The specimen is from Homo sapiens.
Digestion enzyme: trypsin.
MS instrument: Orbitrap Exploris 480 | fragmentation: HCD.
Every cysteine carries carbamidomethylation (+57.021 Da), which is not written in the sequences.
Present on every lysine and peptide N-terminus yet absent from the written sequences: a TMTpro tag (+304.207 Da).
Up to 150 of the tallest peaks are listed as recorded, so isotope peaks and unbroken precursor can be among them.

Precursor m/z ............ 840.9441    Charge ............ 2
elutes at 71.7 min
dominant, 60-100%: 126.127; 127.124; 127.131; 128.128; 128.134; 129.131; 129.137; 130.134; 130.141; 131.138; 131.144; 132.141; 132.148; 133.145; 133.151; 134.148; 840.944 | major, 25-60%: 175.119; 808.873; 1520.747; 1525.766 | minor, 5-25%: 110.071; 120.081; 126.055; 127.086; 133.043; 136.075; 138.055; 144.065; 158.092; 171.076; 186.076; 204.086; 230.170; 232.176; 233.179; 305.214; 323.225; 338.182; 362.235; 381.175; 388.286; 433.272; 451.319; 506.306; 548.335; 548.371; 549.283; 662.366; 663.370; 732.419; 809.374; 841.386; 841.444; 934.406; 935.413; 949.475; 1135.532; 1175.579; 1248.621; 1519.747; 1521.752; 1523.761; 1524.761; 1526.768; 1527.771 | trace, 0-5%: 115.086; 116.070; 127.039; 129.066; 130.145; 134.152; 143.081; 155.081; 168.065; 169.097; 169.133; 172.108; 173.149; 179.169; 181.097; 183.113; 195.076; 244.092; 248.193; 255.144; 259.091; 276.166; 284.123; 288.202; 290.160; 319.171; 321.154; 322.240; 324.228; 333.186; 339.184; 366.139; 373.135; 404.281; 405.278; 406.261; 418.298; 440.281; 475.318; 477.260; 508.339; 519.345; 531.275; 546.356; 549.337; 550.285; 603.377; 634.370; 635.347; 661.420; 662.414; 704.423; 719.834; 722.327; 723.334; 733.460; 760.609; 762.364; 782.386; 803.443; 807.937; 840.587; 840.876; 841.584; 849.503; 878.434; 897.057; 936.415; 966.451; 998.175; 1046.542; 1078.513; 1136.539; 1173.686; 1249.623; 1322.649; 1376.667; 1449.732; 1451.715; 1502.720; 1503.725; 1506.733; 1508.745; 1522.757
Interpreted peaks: 175.119 y1+ +R, 288.202 y2+ +L, 506.306 y4+ +FA, 635.347 y5+ +E, 878.434 y7+ +NE, 949.475 y8+ +A, 1078.513 y9+ +E, 1135.532 y10+ +G, 1248.621 y11+ +L, 433.272 b1+ +Q, 546.356 b2+ +L, 603.377 b3+ +G, 732.419 b4+ +E, 1046.542 b7+ +ANE, 1175.579 b8+ +E, 1322.649 b9+ +F, 158.092 y1-NH3+, 1376.667 b10-NH3+, 405.278 a1+, 704.423 a4+, 840.944 p++, 373.135 internal NEE, 120.081 immonium F, 305.214 tag ion, 126.127 tag reporter, 127.124 tag reporter, 127.131 tag reporter, 128.128 tag reporter, 128.134 tag reporter, 129.131 tag reporter, 129.137 tag reporter, 130.134 tag reporter, 130.141 tag reporter, 130.145 tag reporter, 131.138 tag reporter, 131.144 tag reporter, 132.141 tag reporter, 132.148 tag reporter, 133.145 tag reporter, 133.151 tag reporter, 134.148 tag reporter, 134.152 tag reporter, 841.444 p++ iso1, 1136.539 y10+ iso1, 1249.623 y11+ iso1
Matches:
1. QLGEANEEFALR, high
Modified residues: only the fixed ones | Chemical formula: C67[13C]7H118N18[15N]2O24 | Error: -4.0 ppm | Intensity explained: 72% | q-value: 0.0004 | Protein match: Lipid droplet-regulating VLDL assembly factor AUP1 (AUP1, Q9Y679) | Residues: 232-243 | Precursor neutral mass: 1679.874 Da | Order not shown by the fragments: N6-E7